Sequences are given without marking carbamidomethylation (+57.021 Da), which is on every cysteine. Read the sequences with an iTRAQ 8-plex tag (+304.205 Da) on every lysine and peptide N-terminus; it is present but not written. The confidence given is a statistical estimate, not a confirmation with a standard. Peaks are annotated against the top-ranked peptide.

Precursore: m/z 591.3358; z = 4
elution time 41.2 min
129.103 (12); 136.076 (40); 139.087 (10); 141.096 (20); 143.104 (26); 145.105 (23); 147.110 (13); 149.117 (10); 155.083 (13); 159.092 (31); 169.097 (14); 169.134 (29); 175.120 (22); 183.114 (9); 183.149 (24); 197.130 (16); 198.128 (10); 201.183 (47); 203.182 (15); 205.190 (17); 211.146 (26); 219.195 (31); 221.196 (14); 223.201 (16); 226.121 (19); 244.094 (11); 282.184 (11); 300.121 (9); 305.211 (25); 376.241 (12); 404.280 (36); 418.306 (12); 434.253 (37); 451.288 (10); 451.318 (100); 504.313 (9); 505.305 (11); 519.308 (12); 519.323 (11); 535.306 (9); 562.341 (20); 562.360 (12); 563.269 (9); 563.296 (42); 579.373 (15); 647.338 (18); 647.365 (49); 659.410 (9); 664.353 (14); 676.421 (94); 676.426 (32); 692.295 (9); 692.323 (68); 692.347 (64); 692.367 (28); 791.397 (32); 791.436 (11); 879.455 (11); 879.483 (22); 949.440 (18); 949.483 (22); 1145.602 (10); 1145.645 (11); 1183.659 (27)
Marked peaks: y1 +K at 451.318; y2 +Q at 579.373; y3 +P at 676.426; b1 +E at 434.253; b2 +E at 563.296; b3 +E at 692.347; b4 +V at 791.397; b6 +TG at 949.483; b8 +PV at 1145.602; y2-NH3 at 562.360; y3-NH3 at 659.410; a2 at 535.306; a3 at 664.353; cleaved tag at 305.211
Potential peptides:
* EEEVTGPVIAPLFPQK: probable, 90%
Mods: only the fixed ones; Theoretical neutral mass: 2361.3405 Da; Error: -11.2 ppm; Protein match: U5 small nuclear ribonucleoprotein 200 kDa helicase (SNRNP200, A0ABI7YFE0); Residues: 2044-2059; Neutral mass: 2361.314 Da; Order taken from the database: T5-G6, P7-V8, I9-F13

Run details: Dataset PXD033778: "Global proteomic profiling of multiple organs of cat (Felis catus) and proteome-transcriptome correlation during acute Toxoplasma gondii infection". The sample material stems from Felis catus. Recorded for this sample: time: 7 days post-infection. Enzymatic digestion was performed using trypsin. Run on TripleTOF 5600.